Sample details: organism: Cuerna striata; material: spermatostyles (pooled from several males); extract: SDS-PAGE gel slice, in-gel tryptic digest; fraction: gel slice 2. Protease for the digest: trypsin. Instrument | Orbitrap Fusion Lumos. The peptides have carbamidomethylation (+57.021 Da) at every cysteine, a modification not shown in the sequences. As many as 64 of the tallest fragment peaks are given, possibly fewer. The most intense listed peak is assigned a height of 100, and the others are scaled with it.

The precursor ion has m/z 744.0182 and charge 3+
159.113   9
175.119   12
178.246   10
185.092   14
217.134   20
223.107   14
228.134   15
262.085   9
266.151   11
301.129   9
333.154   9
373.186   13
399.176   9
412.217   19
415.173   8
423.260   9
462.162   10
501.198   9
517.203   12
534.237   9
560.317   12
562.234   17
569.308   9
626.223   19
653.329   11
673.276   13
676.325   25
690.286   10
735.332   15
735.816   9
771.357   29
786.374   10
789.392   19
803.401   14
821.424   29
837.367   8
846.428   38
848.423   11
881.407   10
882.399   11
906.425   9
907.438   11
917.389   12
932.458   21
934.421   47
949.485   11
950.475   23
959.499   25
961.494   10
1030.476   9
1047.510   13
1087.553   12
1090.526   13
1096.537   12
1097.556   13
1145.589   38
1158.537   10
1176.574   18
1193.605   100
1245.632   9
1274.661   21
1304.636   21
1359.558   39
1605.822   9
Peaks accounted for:
223.11 a2
373.19 internal-QPF
399.18 internal-FNH
412.22 internal-PSVQ
415.17 internal-NHY
423.26 y3
462.16 b4-17
560.32 y4
626.22 b5
771.36 internal-PFQFNH
821.42 y6
932.46 y7-17
949.49 y7
1096.54 y8
1176.57 y9-17
1193.61 y9
1304.64 y10-17
Suggested sequence: YSNNM(+15.99)PSVQPFQFNHYIK (very likely, 90%)
Mods: oxidation on M5; Chemical formula: C102H144N26O29S; Calculated mass: 2229.0313 Da; Share of listed intensity explained: 34%; Protein: Hemocyanin/hexamerin middle domain-containing protein (g.21749, A0A1B6FNL6); Location: 294-311